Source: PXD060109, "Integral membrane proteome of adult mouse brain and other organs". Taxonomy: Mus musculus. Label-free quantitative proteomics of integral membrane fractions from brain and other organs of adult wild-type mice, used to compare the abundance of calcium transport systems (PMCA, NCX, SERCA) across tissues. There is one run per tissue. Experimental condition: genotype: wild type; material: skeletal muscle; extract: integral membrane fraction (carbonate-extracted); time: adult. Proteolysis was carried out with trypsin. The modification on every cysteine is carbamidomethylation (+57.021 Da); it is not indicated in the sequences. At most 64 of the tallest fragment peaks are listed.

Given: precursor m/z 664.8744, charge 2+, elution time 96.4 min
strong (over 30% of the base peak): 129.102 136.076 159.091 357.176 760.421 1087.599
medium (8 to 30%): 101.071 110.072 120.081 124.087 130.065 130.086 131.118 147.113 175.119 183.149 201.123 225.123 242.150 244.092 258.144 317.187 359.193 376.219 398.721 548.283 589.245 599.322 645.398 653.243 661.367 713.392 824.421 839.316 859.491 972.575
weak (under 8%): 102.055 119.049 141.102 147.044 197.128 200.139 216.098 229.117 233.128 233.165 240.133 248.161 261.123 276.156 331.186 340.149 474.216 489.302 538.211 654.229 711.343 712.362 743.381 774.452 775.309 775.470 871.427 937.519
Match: LQDLVDK[+27.9949]LQTK (very likely)
Chemical formula: C58H101N15O20; Monoisotopic mass: 1327.7347 Da; Error: -0.4 ppm; Backbone bonds with an ion: 9 of 10; From protein: Myosin-4 (Myh4, Q5SX39); Residues: 1868-1878; Protein's organism: Mus musculus; Order not shown by the fragments: L1-Q2
Peaks accounted for: 101.07 = immonium Q, 129.10 = y1-H2O, 130.09 = y1-NH3, 147.11 = y1, 225.12 = b2-NH3, 242.15 = b2, 248.16 = y2, 340.15 = b3-NH3, 357.18 = b3, 359.19 = y3-NH3, 376.22 = y3, 489.30 = y4, 599.32 = y10-H2O 2+, 645.40 = y5, 760.42 = y6, 859.49 = y7, 972.58 = y8, 1087.60 = y9